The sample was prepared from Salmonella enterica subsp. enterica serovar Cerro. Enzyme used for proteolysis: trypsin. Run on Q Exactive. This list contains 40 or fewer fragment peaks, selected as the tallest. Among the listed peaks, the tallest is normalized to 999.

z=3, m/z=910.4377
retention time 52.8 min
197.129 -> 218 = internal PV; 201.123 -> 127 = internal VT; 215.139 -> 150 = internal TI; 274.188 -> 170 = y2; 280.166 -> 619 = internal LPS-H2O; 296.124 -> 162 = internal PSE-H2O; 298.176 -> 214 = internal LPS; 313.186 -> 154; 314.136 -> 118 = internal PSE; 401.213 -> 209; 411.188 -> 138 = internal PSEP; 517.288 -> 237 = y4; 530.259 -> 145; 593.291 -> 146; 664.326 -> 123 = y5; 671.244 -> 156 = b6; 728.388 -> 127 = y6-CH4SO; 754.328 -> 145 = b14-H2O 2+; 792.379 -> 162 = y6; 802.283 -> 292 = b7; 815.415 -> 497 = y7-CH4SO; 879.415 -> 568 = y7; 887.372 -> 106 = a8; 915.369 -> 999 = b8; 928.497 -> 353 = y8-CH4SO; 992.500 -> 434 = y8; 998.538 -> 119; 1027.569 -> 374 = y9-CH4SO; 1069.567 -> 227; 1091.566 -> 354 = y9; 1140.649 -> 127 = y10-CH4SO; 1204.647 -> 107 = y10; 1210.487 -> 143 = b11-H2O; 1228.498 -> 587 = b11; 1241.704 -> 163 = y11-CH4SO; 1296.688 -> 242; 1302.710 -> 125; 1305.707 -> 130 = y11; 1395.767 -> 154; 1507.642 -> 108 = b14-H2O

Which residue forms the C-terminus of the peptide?
It is arginine (R).

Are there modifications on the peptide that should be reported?
Yes, the following: oxidation on M20.

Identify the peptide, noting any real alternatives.
AMSEHDMLPSEPVTIVLSQM[+15.9949]GWVR (0.99)

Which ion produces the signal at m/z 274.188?
The peak at m/z 274.188 is the ion y2, which here means the last 2 residues (VR), charge 1+.